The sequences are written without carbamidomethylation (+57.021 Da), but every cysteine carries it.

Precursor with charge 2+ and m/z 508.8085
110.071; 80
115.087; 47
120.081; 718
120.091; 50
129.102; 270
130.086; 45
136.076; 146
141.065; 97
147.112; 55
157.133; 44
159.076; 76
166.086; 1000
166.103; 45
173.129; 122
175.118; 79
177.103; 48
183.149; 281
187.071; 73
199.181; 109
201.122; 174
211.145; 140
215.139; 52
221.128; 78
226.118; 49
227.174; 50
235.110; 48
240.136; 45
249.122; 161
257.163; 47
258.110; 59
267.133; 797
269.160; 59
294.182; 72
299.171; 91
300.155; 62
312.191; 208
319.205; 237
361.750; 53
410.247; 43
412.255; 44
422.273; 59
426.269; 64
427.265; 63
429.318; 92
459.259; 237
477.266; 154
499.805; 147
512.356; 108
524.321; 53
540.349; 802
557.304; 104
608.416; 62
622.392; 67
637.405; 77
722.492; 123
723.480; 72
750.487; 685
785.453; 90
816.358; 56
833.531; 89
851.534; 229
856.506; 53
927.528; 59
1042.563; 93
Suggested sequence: KQGLLPLTF (very high, 99%)
PTMs: none
Molecular formula: C49H81N11O12
Theoretical neutral mass: 1015.6066 Da
Error: -4.1 ppm
Cleavages seen: 6 of 8
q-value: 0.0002
Observed mass: 1015.602 Da
Specificity: one end was not made by the enzyme
Annotated peaks:
mz,ion
166.086,y1
267.133,y2
477.266,y4
257.163,b2
427.265,b4
540.349,b5
637.405,b6
319.205,b6++
750.487,b7
851.534,b8
426.269,b8++
249.122,y2-H2O
459.259,y4-H2O
240.136,b2-NH3
833.531,b8-H2O
512.356,a5
722.492,a7
499.805,parent-H2O++
183.149,internal-LP-CO
199.181,internal-LL-CO
211.145,internal-LP
215.139,internal-LT
227.174,internal-LL
294.182,internal-PLT-H2O
299.171,internal-QGL
312.191,internal-PLT
412.255,internal-QGLL
120.081,imm(F)

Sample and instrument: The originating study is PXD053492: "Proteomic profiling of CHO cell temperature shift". Origin (species): Cricetulus griseus. Sample details: strain: CHO-K1 (monoclonal antibody producing); material: cells; medium: SFM-II; treatment: 37 °C (no shift). Cleavage enzyme: trypsin. The instrument was Orbitrap Eclipse, and the fragmentation method was HCD.